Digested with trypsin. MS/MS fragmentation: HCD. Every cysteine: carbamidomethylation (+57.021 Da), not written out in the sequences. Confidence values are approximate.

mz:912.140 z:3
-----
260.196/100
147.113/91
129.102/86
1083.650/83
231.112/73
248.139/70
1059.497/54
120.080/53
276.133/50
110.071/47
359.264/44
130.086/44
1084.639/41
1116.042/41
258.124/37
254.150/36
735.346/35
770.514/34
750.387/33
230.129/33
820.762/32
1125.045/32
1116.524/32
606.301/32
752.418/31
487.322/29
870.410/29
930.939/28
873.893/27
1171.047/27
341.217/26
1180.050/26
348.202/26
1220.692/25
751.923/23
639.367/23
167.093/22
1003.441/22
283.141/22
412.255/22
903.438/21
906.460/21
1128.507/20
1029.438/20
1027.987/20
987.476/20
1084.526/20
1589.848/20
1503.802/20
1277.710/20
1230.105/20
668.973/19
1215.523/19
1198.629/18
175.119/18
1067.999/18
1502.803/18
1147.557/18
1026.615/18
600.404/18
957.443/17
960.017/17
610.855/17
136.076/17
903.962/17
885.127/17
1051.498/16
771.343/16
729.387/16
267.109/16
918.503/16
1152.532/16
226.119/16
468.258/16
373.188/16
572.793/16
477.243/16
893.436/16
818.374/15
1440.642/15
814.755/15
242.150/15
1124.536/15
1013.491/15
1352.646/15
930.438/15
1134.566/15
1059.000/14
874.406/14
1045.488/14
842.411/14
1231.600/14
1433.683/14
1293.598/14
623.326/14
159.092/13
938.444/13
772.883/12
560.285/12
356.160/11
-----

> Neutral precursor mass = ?
The neutral mass is 2733.398 Da, from (m/z − 1.00728) × 3.

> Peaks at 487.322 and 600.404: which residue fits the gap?
Observed difference: 113.082. Matching residue: leucine or isoleucine (L/I). Residue mass: 113.084.

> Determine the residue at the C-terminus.
That is lysine (K).

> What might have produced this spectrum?
* QFPLHEM[Oxidation]FVSPQGHGQQGLLQVLK, 99%

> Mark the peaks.
147.113 y1 +K, 260.196 y2 +L, 359.264 y3 +V, 487.322 y4 +Q, 600.404 y5 +L, 770.514 y7 +GL, 1026.615 y9 +QQ, 1083.650 y10 +G, 1220.692 y11 +H, 610.855 y11++, 1277.710 y12 +G, 639.367 y12++, 751.923 y14++ +PQ, 1589.848 y15 +S, 918.503 y17++ +FV, 276.133 b2 +QF, 373.188 b3 +P, 623.326 b5 +LH, 1067.999 b19++, 1124.536 b20++ +L, 129.102 y1-H2O, 130.086 y1-NH3, 258.124 b2-H2O, 356.160 b3-NH3, 468.258 b4-H2O, 606.301 b5-NH3, 735.346 b6-NH3, 1029.438 b8-NH3, 1128.507 b9-NH3, 1215.523 b10-NH3, 1440.642 b12-NH3, 1059.000 b19-H2O++, 1059.497 b19-NH3++, 1116.042 b20-NH3++, 1180.050 b21-NH3++, 248.139 a2, 906.460 prec-NH3+++, 226.119 int. PQ, 242.150 int. LQ, 267.109 int. HE, 283.141 int. PQG, 341.217 int. LQV, 348.202 int. PLH, 412.255 int. QGLL, 477.243 int. PLHE, 771.343 int. PLHEM[Oxidation]F, 110.071 imm H, 120.080 imm F, 752.418 y14++ M+1, 1125.045 b20++ M+1

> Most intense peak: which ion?
Peak at m/z 260.196, assigned y2: the last 2 residues (LK), charge 1+.

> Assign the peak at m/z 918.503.
mz=918.503; ion=y17++; description=the last 17 residues (FVSPQGHGQQGLLQVLK), charge 2+

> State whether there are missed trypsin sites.
No missed sites.

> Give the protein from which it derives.
Carabin (TBC1D10C, Q8IV04), residues 142 to 165.